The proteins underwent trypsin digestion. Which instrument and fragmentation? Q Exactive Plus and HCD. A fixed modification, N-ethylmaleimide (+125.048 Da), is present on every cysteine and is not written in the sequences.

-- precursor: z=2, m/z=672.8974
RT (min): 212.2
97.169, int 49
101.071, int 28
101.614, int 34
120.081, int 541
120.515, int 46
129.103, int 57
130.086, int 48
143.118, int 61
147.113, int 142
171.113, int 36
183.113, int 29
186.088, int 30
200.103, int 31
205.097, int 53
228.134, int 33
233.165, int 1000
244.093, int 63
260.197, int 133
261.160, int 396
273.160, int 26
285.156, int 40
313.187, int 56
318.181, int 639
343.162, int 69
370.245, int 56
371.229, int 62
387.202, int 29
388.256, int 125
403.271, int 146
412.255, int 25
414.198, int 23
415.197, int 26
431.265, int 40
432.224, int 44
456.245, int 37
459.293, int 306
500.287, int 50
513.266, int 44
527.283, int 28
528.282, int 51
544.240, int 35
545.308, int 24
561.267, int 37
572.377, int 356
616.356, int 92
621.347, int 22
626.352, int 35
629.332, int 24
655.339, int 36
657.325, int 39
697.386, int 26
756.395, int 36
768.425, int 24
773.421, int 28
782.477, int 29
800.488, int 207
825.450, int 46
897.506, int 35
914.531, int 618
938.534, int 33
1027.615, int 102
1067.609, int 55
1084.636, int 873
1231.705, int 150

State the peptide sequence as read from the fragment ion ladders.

Precursor m/z 672.8974, charge 2+, neutral mass 1343.780 Da.

y ladder, starting at 19.018 for water plus a proton, read from the C-terminus:
y1 147.113: +128.095 = K
y2 260.197: +113.084 = L/I
y3 388.256: +128.059 = Q
y4 459.293: +71.037 = A
y5 572.377: +113.084 = L/I
y7 800.488: +228.111 = maybe D + L/I, or E + V, or M + P; order not shown
y8 914.531: +114.043 = N
y9 1027.615: +113.084 = L/I
y10 1084.636: +57.021 = G
y11 1231.705: +147.069 = F
From the final y ion to the full peptide (MH+): 113.08 = L/I

The b series is read from the N-terminus and starts from a proton (1.007):
b2 261.160: +260.153 = maybe F + L/I; order not shown
b3 318.181: +57.021 = G
b4 431.265: +113.084 = L/I
b5 545.308: +114.043 = N
b7 773.421: +228.113 = maybe D + L/I, or E + V, or M + P; order not shown

Together the steps give LFGLN<228.113>LAQLK, with each open stretch written as its mass. L stands for leucine or isoleucine, which have the same mass.

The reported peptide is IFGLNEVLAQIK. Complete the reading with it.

228.113: EV, 228.111 by calculation
The whole peptide comes to 1343.781 Da, against 1343.780 measured.

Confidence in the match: secure
Explained peaks:
147.113: y1
260.197: y2
388.256: y3
459.293: y4
572.377: y5
800.488: y7
914.531: y8
1027.615: y9
1084.636: y10
1231.705: y11
616.356: y11²⁺
261.160: b2
318.181: b3
431.265: b4
545.308: b5
773.421: b7
129.103: y1-H2O
130.086: y1-NH3
370.245: y3-H2O
371.229: y3-NH3
782.477: y7-H2O
897.506: y8-NH3
528.282: b5-NH3
657.325: b6-NH3
756.395: b7-NH3
233.165: a2
403.271: a4
143.118: int GL-CO
171.113: int GL
200.103: int AQ
205.097: int FG
228.134: int LN
244.093: int NE
285.156: int GLN
313.187: int LAQ
343.162: int NEV
412.255: int VLAQ
414.198: int GLNE
432.224: int FGLN
456.245: int LNEV
101.071: imm(Q)
120.081: imm(F)